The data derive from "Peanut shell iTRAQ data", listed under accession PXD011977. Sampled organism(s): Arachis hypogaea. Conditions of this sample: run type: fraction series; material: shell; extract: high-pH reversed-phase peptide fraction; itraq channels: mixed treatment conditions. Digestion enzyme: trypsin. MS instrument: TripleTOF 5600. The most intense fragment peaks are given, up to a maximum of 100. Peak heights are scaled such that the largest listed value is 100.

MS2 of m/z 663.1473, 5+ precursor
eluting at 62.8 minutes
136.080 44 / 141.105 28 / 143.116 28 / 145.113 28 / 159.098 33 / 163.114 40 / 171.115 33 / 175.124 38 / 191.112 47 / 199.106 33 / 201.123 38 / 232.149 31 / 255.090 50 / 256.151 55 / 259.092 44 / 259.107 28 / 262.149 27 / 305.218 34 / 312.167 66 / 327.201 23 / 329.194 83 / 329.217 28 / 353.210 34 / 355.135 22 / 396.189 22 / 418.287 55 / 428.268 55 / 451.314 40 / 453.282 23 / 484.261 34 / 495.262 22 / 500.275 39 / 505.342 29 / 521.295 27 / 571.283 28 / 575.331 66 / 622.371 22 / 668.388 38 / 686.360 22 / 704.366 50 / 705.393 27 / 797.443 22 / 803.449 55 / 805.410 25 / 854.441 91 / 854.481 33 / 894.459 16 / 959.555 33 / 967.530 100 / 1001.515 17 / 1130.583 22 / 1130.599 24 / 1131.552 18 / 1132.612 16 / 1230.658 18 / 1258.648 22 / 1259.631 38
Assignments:
- y3 +PGR, 329.194
- y4 +V, 428.268
- y5 +F, 575.331
- y6 +E, 704.366
- y7 +V, 803.449
- b1 +[iTRAQ8plex]-I, 418.287
- b3 +SY, 668.388
- b5 +AD, 854.441
- b6 +L, 967.530
- b7 +Y, 1130.599
- b8 +Q, 1258.648
- y3-NH3, 312.167
- y6-H2O, 686.360
- a8, 1230.658
- internal AGVV, 327.201
Suggested sequence: [iTRAQ8plex]-ISYADLYQLAGVVAVEVTGGPTVEFVPGR (high)
PTMs: an iTRAQ 8-plex tag on the N-terminus | Chemical formula: C145[13C]7H239N36[15N]O45 | Theoretical neutral mass: 3310.7756 Da | Precursor mass error: -22.8 ppm | Share of listed intensity explained: 37% | Backbone bonds with an ion: 11 of 28 | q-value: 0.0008 | Species: Arachis hypogaea | Observed mass: 3310.700 Da | Stretches of unproven order: S2-Y3, A4-D5, L9-T22, P27-R29